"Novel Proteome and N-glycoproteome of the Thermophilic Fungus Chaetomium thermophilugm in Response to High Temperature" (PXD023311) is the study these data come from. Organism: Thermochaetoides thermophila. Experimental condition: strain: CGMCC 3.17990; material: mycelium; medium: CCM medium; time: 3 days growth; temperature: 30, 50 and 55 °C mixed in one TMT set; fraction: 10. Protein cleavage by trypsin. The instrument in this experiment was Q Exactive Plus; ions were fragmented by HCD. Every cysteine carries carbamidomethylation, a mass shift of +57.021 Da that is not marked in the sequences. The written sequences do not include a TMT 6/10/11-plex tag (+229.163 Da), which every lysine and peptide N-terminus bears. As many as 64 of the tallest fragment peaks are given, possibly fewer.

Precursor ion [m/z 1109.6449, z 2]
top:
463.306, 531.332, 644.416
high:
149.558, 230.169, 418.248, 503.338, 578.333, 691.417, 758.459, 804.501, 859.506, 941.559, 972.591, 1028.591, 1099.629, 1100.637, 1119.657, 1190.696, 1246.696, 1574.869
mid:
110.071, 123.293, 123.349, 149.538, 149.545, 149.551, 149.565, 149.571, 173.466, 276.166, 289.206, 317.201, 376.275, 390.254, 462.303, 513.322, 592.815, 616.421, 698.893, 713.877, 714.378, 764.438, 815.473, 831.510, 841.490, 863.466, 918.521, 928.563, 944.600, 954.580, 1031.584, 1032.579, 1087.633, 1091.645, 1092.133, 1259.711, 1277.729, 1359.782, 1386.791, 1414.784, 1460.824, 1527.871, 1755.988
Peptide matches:
- STLINTIFASHLIDSK 99%
PTMs: only the fixed ones
Monoisotopic mass: 2217.2775 Da
Mass error: -1.0 ppm
Explained intensity: 84%
Cleavages seen: 15 of 15
Source protein: Putative GTP binding protein (CTHT_0001700, G0RZ49)
Position in protein: 48-63
Protein's organism: Chaetomium thermophilum
Stretches of unproven order: none
Assigned peaks: [(110.071, "Imm-H"), (230.169, "intact tag"), (289.206, "a1+"), (317.201, "b1+"), (376.275, "y1+"), (390.254, "a2+"), (418.248, "b2+"), (463.306, "y2+"), (503.338, "a3+"), (513.322, "b3-H2O+"), (531.332, "b3+"), (578.333, "y3+"), (616.421, "a4+"), (644.416, "b4+"), (691.417, "y4+"), (698.893, "b11-H2O++"), (758.459, "b5+"), (764.438, "b12++"), (804.501, "y5+"), (831.510, "a6+"), (841.490, "b6-H2O+"), (859.506, "b6+"), (941.559, "y6+"), (944.600, "a7+"), (954.580, "b7-H2O+"), (972.591, "b7+"), (1028.591, "y7+"), (1099.629, "y8+"), (1100.637, "p-H2O++"), (1119.657, "b8+"), (1190.696, "b9+"), (1246.696, "y9+"), (1259.711, "b10-H2O+"), (1277.729, "b10+"), (1359.782, "y10+"), (1386.791, "a11+"), (1414.784, "b11+"), (1460.824, "y11+"), (1527.871, "b12+"), (1574.869, "y12+"), (1755.988, "b14+")]